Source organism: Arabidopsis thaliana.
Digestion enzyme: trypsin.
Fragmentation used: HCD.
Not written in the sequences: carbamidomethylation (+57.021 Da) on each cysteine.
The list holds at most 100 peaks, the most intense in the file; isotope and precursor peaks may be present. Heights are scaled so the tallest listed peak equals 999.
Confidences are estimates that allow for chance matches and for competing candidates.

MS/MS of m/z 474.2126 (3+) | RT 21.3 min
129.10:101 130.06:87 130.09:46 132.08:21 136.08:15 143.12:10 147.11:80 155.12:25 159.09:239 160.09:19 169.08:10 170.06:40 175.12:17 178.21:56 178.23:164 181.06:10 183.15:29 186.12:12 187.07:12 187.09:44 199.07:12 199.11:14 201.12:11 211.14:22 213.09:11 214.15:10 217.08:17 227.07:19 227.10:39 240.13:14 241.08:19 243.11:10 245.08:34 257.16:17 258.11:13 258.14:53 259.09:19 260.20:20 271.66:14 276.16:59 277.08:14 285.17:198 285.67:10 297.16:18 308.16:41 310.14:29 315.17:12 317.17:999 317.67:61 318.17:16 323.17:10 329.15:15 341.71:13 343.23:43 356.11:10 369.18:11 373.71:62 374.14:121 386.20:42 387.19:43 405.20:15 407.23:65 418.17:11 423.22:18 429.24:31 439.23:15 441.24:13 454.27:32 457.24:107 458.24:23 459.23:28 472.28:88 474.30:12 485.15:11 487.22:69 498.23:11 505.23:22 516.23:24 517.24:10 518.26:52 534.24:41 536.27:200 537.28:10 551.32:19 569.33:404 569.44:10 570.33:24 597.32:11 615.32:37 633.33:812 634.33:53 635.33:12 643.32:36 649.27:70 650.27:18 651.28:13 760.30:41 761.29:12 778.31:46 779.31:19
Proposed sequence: KGEAAWEDEEEK [almost certain]
Modified residues: none
Molecular formula: C60H89N15O25
Error: +0.4 ppm
Order not shown by the fragments: K1-G2
Assignments:
  129.10 y(1)-H2O+
  130.09 y(1)-NH3+
  147.11 y(1)+
  159.09 Imm-W
  160.09 Imm-W 13C
  186.12 b(2)+
  258.14 y(2)-H2O+
  276.16 y(2)+
  297.16 b(3)-H2O+
  315.17 b(3)+
  369.18 b(4)-NH3+
  386.20 b(4)+
  387.19 y(3)-H2O+
  405.20 y(3)+
  429.24 a(5)+
  439.23 b(5)-H2O+
  457.24 b(5)+
  458.24 b(5)+ 13C
  516.23 y(4)-H2O+
  534.24 y(4)+
  643.32 b(6)+
  649.27 y(5)+
  650.27 y(5)+ 13C
  651.28 y(5)+ 13C2
  760.30 y(6)-H2O+
  761.29 y(6)-NH3+
  778.31 y(6)+
  779.31 y(6)+ 13C